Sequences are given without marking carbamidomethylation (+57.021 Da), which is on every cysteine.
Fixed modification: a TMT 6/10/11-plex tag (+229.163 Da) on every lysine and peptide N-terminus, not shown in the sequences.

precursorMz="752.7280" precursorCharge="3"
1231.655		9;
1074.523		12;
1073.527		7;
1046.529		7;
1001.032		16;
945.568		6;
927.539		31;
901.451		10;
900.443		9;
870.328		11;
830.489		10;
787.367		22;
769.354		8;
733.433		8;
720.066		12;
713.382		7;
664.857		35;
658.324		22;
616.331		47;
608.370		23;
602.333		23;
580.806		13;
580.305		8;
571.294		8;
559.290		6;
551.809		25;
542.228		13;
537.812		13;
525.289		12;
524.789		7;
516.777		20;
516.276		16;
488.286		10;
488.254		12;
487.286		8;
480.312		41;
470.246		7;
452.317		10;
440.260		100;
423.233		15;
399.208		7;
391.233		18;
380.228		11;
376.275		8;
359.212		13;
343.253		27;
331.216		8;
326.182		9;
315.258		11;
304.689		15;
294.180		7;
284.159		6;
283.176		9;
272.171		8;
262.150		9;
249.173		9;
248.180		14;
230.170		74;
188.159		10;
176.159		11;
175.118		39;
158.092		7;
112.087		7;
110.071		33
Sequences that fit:
- EEAGKEEPPPLT[Phospho]PPAR | almost certain, 99%
Calculated monoisotopic mass: 2255.1605 Da
Precursor mass error: +0.8 ppm
Share of listed intensity explained: 49%
Bonds covered: 10 of 15
Species: Homo sapiens
Observed mass: 2255.162 Da
Order not shown by the fragments: G4-K5, P10-T12, P13-A15
Marked peaks:
y1: 175.118
y4: 440.260
b1: 359.212
b2: 488.254
b3: 559.290
b5^2: 487.286
b6^2: 551.809
b7: 1231.655
b7^2: 616.331
b8^2: 664.857
b9^2: 713.382
y1-NH3: 158.092
y3-NH3: 326.182
y4-NH3: 423.233
y5-H3PO4^2: 262.150
y7-H3PO4: 733.433
y8-H3PO4: 830.489
y9-H3PO4: 927.539
b2-H2O: 470.246
b12-NH3^2: 900.443
a1: 331.216
parent-H3PO4^3: 720.066
imm(R-NH3): 112.087
tag ion: 230.170

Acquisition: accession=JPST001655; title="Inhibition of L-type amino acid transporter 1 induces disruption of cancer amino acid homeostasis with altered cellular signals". This sample is of Homo sapiens origin. Sample details: material: biliary tract cancer cells; strain: KKU-055; time: 30 min; extract: Fe(III)-IMAC phosphopeptide enrichment. Digestion: trypsin. The measurements were made on Q Exactive.